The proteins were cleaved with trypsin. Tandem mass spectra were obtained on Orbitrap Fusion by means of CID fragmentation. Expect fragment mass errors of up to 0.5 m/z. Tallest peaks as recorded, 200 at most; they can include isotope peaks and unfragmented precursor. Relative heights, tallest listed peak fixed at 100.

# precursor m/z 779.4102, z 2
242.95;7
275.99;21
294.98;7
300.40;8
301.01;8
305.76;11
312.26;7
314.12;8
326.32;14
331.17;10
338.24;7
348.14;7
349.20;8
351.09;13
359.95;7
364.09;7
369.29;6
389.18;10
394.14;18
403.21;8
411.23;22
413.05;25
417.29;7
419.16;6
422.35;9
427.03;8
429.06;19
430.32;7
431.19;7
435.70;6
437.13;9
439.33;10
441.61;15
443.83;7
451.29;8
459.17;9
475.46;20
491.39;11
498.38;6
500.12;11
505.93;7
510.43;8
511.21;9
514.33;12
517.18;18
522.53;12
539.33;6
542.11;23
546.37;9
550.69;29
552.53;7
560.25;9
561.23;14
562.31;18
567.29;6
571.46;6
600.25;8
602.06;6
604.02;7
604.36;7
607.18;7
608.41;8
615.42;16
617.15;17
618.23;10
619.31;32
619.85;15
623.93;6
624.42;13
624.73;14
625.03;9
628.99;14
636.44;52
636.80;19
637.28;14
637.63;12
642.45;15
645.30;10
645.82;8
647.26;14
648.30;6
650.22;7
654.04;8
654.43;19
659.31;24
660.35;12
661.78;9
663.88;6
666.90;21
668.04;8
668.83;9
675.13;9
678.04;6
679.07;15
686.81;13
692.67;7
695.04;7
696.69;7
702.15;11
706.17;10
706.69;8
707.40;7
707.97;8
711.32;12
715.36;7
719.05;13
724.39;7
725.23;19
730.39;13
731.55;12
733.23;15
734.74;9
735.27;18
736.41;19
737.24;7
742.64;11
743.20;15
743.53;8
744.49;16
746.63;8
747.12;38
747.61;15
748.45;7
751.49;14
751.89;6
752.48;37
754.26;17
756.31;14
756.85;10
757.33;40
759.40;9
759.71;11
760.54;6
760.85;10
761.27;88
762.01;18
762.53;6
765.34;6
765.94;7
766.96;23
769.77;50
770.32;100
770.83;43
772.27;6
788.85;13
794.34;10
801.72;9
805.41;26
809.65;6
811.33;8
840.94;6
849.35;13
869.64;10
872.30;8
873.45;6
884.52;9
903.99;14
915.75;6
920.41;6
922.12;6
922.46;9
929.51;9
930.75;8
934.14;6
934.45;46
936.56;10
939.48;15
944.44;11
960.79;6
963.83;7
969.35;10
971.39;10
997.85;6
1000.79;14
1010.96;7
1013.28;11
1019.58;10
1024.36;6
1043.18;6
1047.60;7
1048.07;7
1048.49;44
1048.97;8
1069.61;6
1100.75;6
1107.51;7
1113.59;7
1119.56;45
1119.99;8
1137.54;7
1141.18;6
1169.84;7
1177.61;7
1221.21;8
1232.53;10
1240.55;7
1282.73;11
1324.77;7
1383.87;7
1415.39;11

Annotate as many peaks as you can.
562.31 -> y5, 619.31 -> y6, 805.41 -> y8, 934.45 -> y9, 1048.49 -> y10, 1119.56 -> y11, 1232.53 -> y12, 326.32 -> b3, 439.33 -> b4, 510.43 -> b5, 624.42 -> b6, 939.48 -> b9, 1383.87 -> b14, 736.41 -> b7-17, 922.46 -> b9-17, 770.32 -> prec-18^2+, 737.24 -> b7-17 M+1

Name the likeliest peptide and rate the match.
- VLLLANEGEGSTQAR, probability 0.99

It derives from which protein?
HECT-type E3 ubiquitin transferase (AB1Y20_023120, A0AB34JFU0), residues 798 to 812.

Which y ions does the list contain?
y5, y6, y8, y9, y10, y11 and y12.

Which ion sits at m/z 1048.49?
mz=1048.49; ion=y10; description=the last 10 residues (NEGEGSTQAR), charge 1+